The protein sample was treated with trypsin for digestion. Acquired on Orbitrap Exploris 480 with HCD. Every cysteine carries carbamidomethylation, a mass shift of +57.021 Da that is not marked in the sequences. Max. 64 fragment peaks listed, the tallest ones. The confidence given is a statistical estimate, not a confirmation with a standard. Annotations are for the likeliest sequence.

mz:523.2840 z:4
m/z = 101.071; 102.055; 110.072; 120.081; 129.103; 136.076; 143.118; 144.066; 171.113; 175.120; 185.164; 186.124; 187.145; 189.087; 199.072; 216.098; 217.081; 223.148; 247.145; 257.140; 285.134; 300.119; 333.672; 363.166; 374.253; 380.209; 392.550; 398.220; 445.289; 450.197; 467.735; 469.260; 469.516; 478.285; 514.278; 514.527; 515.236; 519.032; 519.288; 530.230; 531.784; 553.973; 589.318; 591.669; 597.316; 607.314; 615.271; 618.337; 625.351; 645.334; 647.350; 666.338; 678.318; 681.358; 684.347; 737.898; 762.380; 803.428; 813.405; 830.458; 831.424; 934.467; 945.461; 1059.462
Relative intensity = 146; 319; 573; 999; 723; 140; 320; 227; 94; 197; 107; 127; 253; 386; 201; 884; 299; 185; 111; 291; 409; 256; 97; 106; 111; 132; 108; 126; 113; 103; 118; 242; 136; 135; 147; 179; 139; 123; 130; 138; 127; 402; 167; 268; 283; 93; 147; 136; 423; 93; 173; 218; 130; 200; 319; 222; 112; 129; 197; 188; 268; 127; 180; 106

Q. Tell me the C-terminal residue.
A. Arginine, symbol R.

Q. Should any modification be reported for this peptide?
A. No reportable modification.

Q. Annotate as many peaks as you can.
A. y1 +R = 175.120; y3 +AK = 374.253; y4 +A = 445.289; y4 2+ = 223.148; y6 +SD = 647.350; y9 +DTA = 934.467; y9 2+ = 467.735; y10 2+ +K = 531.784; y11 3+ +L = 392.550; y13 2+ +GE = 681.358; y14 2+ +L = 737.898; y16 2+ +GK = 830.458; y16 3+ = 553.973; y17 3+ +L = 591.669; y18 3+ +T = 625.351; b2 +DT = 217.081; b2-H2O = 199.072; b3-H2O = 300.119; a2 = 189.087; p-NH3 4+ = 519.032; imm. E = 102.055

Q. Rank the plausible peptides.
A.
1. DTTLGKLGELKDTASDAAKR (confident, 99%)

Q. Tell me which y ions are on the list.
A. y1, y3, y4, y6, y9, y10, y11, y13, y14, y16, y17 and y18.

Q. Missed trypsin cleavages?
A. 3 missed, following K6, K11 and K19.

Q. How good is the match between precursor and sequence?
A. m/z (calc) = 523.2827; error = +2.6 ppm.